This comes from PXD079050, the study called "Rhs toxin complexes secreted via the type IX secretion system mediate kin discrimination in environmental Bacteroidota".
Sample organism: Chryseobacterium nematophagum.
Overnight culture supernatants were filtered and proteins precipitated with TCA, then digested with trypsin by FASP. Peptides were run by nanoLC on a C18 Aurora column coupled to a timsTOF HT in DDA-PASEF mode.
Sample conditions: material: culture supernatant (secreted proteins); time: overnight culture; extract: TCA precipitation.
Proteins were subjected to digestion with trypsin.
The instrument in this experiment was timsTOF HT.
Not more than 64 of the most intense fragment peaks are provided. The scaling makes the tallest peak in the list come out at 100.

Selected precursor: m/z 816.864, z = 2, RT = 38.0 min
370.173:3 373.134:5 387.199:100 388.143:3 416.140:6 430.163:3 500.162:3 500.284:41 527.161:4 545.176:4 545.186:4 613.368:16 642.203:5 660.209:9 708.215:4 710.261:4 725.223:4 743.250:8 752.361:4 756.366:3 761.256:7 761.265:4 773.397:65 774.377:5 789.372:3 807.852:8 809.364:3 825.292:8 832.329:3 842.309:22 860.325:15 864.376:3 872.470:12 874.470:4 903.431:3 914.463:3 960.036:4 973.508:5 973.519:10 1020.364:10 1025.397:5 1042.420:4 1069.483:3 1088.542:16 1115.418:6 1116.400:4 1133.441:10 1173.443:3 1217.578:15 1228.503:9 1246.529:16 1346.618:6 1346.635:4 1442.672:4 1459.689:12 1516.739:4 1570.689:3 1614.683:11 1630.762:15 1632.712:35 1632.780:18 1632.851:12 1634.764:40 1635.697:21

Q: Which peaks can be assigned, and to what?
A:
- y(3) +PDR, 387.199
- y(4) +I, 500.284
- y(5) +I, 613.368
- y(6) +C[+57.0215], 773.397
- y(7) +V, 872.470
- y(8) +T, 973.508
- y(9) +D, 1088.542
- y(10) +E, 1217.578
- y(11) +E, 1346.618
- b(4), 416.140
- b(5) +E, 545.186
- b(6) +D, 660.209
- b(7) +T, 761.256
- b(8) +V, 860.325
- b(9) +C[+57.0215], 1020.364
- b(10) +I, 1133.441
- b(11) +I, 1246.529
- y(3)-NH3, 370.173
- y(6)-NH3, 756.366
- y(12)-H2O, 1442.672
- b(6)-H2O, 642.203
- b(7)-H2O, 743.250
- b(8)-H2O, 842.309
- b(10)-H2O, 1115.418
- b(10)-NH3, 1116.400
- b(11)-H2O, 1228.503
- a(4), 388.143
- a(8), 832.329
- p-H2O++, 807.852
- p, 1632.712
- internal NEE, 373.134

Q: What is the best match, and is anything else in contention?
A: DGNEEDTVC[+57.0215]IIPDR
Estimated confidence: 99%
Alternatives: none

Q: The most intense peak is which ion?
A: What appears at m/z 387.199 is y(3), namely the last 3 residues (PDR), charge 1+.

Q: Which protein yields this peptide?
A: Isocitrate dehydrogenase [NADP] (D1631_09375, A0A3M7TF30), residues 366 to 379 (shared; other genes: 1).